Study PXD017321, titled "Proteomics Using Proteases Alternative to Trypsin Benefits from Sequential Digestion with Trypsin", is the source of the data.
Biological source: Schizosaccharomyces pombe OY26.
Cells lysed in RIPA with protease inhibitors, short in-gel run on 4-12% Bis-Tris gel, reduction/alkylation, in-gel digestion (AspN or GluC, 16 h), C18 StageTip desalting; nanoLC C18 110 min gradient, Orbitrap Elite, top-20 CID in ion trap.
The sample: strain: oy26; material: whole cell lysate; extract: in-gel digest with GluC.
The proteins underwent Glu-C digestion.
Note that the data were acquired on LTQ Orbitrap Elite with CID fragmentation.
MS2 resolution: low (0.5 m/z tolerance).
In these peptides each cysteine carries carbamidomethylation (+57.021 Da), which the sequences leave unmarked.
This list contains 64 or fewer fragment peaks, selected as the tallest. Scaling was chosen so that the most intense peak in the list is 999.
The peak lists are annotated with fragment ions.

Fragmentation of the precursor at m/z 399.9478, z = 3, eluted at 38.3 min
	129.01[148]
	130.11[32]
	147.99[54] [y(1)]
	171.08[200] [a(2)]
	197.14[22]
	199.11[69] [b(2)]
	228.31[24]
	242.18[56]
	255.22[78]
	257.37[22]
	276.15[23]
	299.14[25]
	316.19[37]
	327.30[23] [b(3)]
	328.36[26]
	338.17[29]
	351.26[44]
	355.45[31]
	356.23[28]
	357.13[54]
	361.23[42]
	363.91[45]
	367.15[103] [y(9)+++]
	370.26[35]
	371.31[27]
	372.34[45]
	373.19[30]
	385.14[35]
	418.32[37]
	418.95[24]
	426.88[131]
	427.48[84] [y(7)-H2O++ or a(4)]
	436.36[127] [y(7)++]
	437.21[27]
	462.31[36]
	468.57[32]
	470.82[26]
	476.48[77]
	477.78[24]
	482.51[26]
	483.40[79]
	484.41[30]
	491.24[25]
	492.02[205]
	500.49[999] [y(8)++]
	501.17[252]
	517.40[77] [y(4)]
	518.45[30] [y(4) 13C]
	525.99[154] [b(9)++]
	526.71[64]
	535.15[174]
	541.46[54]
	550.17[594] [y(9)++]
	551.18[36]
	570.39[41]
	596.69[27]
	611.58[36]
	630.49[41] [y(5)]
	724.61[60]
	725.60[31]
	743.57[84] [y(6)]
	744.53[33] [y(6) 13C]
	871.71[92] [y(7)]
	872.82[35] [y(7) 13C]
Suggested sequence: VVKKLLKLKE (confidence 99%)
Theoretical neutral mass: 1196.8220 Da
Precursor mass error: -0.4 ppm
Explained intensity: 53%
Bond coverage: 7 of 9
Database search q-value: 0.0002
From protein: Threonine--tRNA ligase, cytoplasmic (ths1, P87144)
Order not fixed by the main ion series: K7-K9